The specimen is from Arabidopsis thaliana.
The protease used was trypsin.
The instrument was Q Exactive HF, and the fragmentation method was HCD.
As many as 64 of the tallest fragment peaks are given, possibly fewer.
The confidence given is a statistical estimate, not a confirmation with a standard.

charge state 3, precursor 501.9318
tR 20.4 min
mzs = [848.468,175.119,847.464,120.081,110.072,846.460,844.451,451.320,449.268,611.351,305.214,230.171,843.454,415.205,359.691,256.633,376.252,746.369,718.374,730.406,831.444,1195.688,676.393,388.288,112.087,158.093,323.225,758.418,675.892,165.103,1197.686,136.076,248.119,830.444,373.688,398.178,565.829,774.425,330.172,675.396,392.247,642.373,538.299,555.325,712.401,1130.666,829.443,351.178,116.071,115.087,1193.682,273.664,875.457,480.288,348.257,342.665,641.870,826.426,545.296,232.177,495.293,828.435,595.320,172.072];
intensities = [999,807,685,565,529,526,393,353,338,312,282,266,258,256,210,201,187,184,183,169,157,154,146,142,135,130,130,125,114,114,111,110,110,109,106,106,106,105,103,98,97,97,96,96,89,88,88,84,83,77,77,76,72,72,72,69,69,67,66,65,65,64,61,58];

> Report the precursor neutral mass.
The m/z less the proton mass (1.00728), all multiplied by 3, is 1502.774 Da.

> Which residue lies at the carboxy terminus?
Lysine [K].

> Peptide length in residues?
Residue count: 10.

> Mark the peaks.
* 451.320 = y1 +K(tmtpro)
* 611.351 = y2 +C(cam)
* 758.418 = y3 +F
* 545.296 = y6++ +PPH
* 172.072 = b2 +NG
* 415.205 = b4 +SR
* 256.633 = b5++ +P
* 746.369 = b7 +PH
* 373.688 = b7++
* 398.178 = b4-NH3
* 248.119 = b5-NH3++
* 718.374 = a7
* 110.072 = Imm-H
* 112.087 = Imm-R-NH3
* 120.081 = Imm-F
* 305.214 = tag ion

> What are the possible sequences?
NGSRPPHFC(cam)K(tmtpro)
Chance of being right: 99%
Runners-up: none

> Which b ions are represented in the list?
b2, b4, b5 and b7.